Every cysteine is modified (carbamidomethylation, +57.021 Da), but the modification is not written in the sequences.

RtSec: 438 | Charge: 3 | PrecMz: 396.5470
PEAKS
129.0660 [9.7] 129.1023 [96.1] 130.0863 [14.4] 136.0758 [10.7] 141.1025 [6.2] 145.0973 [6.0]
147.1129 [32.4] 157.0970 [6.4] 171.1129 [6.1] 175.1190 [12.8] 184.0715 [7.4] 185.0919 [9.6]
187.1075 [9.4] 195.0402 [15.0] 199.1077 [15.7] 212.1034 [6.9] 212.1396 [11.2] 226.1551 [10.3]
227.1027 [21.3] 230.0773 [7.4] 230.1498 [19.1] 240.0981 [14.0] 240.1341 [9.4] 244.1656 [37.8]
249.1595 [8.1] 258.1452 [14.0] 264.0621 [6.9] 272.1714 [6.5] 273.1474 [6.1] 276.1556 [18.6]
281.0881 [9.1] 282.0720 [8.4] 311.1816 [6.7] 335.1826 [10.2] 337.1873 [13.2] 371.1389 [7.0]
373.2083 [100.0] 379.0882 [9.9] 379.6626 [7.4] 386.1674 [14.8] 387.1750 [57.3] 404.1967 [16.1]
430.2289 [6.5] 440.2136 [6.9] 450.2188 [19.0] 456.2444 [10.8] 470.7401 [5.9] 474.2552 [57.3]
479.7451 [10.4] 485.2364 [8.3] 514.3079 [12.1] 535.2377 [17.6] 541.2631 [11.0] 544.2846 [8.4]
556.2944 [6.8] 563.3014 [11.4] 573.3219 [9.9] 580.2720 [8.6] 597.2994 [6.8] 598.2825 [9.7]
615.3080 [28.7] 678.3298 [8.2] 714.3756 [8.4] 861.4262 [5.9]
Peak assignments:
129.1023 → y1-H2O
130.0863 → y1-NH3
147.1129 → y1
157.0970 → int. PS-CO
185.0919 → int. PS
187.1075 → y3++
199.1077 → b4-NH3++
212.1396 → b2-H2O
226.1551 → int. KP
227.1027 → int. PE
230.1498 → b2
258.1452 → y2-H2O
276.1556 → y2
335.1826 → y6-H2O++
373.2083 → y3
386.1674 → int. PSSN
456.2444 → y4-H2O
470.7401 → y9-H2O++
474.2552 → y4
479.7451 → y9++
485.2364 → int. PSSNV
556.2944 → y5-NH3
573.3219 → y5
597.2994 → b6-H2O
598.2825 → b6-NH3
615.3080 → b6
714.3756 → b7
861.4262 → y8
Top candidate: TKPSSNVTPEK (firm, 99%)
Mods: none
Explained intensity: 58%
Cleavages seen: 7 of 10
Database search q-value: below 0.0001
Taxon: Mus musculus
Observed mass: 1186.619 Da

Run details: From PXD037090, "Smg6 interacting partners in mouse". Source species: Mus musculus. Proteolysis was carried out with trypsin. Precursors were fragmented using HCD; instrument: LTQ Orbitrap Elite.